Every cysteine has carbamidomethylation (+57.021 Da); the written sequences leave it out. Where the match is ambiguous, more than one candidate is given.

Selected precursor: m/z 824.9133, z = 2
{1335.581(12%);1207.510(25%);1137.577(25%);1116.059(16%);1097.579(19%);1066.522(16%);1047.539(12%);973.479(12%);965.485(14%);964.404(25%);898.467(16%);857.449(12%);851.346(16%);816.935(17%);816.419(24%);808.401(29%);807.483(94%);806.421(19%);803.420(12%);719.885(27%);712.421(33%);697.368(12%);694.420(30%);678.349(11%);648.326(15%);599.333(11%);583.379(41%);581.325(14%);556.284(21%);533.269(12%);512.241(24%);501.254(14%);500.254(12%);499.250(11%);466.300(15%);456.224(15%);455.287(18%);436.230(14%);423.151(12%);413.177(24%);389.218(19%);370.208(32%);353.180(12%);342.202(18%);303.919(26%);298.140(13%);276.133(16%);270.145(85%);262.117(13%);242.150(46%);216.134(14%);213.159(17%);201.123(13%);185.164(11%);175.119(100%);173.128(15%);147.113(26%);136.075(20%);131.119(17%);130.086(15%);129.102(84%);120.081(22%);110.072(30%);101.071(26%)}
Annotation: 147.113 -> y1+, 965.485 -> y8+, 1066.522 -> y9+, 1137.577 -> y10+, 413.177 -> b4+, 512.241 -> b5+, 129.102 -> y1-H2O+, 130.086 -> y1-NH3+, 678.349 -> y12-H2O++, 101.071 -> immonium Q, 110.072 -> immonium H, 120.081 -> immonium F
Match: STSHVATFLDDLSQK (0.90)
PTMs: none | Molecular formula: C71H113N19O26 | Theoretical neutral mass: 1647.8104 Da | Mass error: +1.0 ppm | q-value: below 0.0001 | Observed mass: 1647.812 Da | Order taken from the database: S1-H4, F8-Q14

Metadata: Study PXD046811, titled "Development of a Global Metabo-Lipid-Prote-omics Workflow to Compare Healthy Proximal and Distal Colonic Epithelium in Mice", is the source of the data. The sample was prepared from Mus musculus. Conditions of this sample: genotype: wild type; health: healthy. The digestion used trypsin. For these measurements the instrument was Q Exactive HF-X and fragmentation was done by HCD.